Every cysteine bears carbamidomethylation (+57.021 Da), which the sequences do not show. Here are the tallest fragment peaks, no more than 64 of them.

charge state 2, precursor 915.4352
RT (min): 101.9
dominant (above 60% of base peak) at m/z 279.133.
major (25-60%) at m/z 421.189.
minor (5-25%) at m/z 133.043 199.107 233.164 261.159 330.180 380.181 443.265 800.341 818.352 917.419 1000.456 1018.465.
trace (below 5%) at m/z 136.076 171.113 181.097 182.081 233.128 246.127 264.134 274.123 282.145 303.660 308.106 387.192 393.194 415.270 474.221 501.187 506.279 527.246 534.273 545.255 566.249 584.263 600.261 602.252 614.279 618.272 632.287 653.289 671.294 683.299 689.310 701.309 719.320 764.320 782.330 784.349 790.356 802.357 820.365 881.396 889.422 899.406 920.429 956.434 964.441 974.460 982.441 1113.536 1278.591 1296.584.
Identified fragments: y1 at 182.081, y2 at 279.133, y3 at 380.181, y13 at 1296.584, b2 at 261.159, b3 at 421.189, b4 at 534.273, y13-H2O at 1278.591, a2 at 233.164, a3 at 393.194, a4 at 506.279, int PT-CO at 171.113, int PT-H2O at 181.097, int PT at 199.107, int CI-CO at 246.127, int CI at 274.123, int FC at 308.106, int PTTSGT at 545.255, immonium C(cam) at 133.043, immonium Y at 136.076
Potential peptides:
1) LFCIPTTSGTGSEVTPY [moderate, 80%]
2) none of these [very low, 20%]

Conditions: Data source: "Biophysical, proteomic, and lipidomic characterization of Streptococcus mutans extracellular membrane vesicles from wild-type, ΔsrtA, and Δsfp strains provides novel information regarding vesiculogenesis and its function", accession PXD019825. The sample was prepared from Streptococcus mutans serotype C. Digestion: trypsin. Acquisition was done on Q Exactive HF.